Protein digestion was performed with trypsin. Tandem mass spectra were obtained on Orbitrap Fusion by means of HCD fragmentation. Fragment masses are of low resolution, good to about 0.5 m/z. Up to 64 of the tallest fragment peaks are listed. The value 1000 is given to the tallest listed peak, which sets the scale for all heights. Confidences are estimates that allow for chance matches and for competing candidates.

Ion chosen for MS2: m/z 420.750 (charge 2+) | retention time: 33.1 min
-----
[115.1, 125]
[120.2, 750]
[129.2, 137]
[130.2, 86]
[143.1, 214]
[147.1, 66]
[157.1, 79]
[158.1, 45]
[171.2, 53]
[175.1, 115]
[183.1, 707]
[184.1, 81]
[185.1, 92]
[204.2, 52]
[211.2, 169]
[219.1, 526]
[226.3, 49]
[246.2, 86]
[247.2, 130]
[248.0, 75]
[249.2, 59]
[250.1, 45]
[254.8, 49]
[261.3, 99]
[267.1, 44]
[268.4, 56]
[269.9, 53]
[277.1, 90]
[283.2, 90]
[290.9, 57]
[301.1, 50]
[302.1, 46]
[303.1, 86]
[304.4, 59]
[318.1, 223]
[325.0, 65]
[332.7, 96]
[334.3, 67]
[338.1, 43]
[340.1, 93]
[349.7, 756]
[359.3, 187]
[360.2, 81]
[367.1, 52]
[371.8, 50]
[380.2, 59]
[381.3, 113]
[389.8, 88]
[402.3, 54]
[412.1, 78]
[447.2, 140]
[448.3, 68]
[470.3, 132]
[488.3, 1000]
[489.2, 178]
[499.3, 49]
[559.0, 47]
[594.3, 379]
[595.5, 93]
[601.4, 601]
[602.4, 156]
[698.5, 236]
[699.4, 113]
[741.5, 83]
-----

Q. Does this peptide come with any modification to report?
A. None.

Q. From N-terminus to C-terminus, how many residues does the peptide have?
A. A total of 8 residues.

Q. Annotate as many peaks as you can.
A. {"115.1": "a2", "143.1": "b2", "157.1": "y1-18", "175.1": "y1", "246.2": "y2", "349.7": "y6^2+", "359.3": "y3", "470.3": "y4-18", "488.3": "y4", "489.2": "y4 M+1", "601.4": "y5", "602.4": "y5 M+1", "698.5": "y6", "699.4": "y6 M+1"}

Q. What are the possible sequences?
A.
1. AAPIEIAR (confidence 0.99)

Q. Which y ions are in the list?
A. y1, y2, y3, y4, y5 and y6.

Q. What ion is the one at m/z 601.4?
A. At m/z 601.4: y5, corresponding to the last 5 residues (IEIAR), charge 1+.

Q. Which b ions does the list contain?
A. b2.

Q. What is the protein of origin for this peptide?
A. Ribonuclease T2 (KEC54_04595, A0AAX3WK43), residues 158 to 165; it is shared, with other genes numbering 1.